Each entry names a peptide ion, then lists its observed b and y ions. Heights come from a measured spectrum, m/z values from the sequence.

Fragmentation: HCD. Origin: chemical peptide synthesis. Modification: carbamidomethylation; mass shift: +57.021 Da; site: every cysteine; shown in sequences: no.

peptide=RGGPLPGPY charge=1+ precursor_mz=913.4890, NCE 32
214.130 ... 60 [b2]; 271.151 ... 100 [b3]; 279.134 ... 400 [y2]; 336.155 ... 190 [y3]; 368.204 ... 40 [b4];
433.208 ... 1000 [y4]; 481.288 ... 260 [b5]; 635.362 ... 120 [b7]; 643.345 ... 30 [y6]; 732.415 ... 70 [b8];
757.388 ... 90 [y8]

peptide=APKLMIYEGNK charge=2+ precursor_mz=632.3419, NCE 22
147.113 ... 50 [y1]; 169.097 ... 130 [b2]; 297.192 ... 210 [b3]; 318.177 ... 110 [y3]; 410.276 ... 230 [b4];
447.220 ... 60 [y4]; 541.317 ... 130 [b5]; 548.297 ... 1000 [y9²⁺]; 596.823 ... 540 [y10²⁺]; 610.283 ... 200 [y5];
654.401 ... 130 [b6]; 723.367 ... 170 [y6]; 817.464 ... 40 [b7]; 854.408 ... 370 [y7]; 946.507 ... 110 [b8];
967.492 ... 360 [y8]; 1095.587 ... 150 [y9]; 1117.571 ... 30 [b10]

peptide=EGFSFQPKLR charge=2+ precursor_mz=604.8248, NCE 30
175.119 ... 270 [y1]; 187.071 ... 150 [b2]; 288.203 ... 110 [y2]; 334.140 ... 110 [b3]; 394.742 ... 50 [y6²⁺];
421.172 ... 40 [b4]; 438.259 ... 230 [y7²⁺]; 511.793 ... 220 [y8²⁺]; 513.351 ... 1000 [y4]; 540.303 ... 220 [y9²⁺];
641.409 ... 410 [y5]; 788.478 ... 340 [y6]; 875.510 ... 440 [y7]; 1022.578 ... 50 [y8]